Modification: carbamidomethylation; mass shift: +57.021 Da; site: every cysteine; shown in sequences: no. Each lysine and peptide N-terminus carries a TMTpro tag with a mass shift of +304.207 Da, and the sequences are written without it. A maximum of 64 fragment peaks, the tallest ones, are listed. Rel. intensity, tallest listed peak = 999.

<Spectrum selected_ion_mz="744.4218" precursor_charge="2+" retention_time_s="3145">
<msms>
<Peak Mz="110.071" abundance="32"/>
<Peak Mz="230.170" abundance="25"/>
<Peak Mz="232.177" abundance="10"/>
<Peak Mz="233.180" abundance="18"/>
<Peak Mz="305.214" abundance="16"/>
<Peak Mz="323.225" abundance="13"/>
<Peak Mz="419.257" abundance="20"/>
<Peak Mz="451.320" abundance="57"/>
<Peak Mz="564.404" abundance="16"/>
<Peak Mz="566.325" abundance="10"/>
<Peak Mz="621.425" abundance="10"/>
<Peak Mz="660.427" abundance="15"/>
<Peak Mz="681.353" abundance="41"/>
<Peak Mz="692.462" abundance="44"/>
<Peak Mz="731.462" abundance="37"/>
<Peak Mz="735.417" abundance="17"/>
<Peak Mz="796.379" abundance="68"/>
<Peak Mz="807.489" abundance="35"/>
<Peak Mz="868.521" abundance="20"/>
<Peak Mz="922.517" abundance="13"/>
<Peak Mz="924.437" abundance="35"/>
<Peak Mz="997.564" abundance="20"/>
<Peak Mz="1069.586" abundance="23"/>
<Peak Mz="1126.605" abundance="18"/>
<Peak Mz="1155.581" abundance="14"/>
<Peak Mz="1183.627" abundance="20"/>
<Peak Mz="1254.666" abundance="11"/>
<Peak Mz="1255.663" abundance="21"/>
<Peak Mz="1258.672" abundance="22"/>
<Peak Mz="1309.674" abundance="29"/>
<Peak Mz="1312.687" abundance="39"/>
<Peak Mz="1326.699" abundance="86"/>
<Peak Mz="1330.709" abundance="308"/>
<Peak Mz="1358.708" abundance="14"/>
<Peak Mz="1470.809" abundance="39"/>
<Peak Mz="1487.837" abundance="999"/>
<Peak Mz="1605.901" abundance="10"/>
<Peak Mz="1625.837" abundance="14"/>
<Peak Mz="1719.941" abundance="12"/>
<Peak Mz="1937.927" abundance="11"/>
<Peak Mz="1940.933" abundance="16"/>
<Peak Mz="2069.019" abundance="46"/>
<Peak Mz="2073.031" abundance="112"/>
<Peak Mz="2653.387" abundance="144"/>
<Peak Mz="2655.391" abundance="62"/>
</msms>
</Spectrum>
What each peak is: y1 +K 451.320, y2 +L 564.404, y3 +Q 692.462, y4 +D 807.489, y5 +D 922.517, y6 +F 1069.586, b1 +N 419.257, b2 +F 566.325, b3 +D 681.353, b4 +D 796.379, b5 +Q 924.437, prec-H2O 2+ 735.417, prec 1487.837, intact tag 305.214
Rank 1: NFDDQLK (90%)
Precursor mass error: +0.9 ppm; Intensity explained: 53%; Cleavages seen: 6 of 6; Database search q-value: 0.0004; Measured neutral mass: 1486.829 Da

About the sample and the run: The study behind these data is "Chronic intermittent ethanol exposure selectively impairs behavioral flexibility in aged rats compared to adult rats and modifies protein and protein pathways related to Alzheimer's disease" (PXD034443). The material is from Rattus norvegicus. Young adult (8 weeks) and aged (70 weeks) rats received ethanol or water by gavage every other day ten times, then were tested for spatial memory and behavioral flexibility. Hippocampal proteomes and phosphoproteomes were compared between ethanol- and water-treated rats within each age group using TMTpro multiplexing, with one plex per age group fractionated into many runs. Sample details: material: hippocampus; time: aged (70 weeks old at start); tmt mix: ethanol gavage and water gavage rats; fraction: 23. Protease for the digest: trypsin. Recorded on Q Exactive HF.